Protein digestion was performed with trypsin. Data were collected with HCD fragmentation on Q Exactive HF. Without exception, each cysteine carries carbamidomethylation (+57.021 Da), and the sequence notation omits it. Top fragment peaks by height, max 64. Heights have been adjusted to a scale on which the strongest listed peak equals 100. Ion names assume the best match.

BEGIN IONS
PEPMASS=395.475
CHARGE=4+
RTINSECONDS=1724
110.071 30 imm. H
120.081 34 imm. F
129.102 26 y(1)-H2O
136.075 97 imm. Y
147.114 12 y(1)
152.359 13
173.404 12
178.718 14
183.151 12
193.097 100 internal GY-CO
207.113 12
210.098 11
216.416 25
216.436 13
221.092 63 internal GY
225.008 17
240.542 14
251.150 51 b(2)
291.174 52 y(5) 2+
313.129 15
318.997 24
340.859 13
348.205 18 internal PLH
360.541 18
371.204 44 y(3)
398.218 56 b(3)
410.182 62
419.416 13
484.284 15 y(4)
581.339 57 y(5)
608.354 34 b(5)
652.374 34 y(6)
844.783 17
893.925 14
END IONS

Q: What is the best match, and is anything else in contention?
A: IHFPLVGYAPLHSK [99%]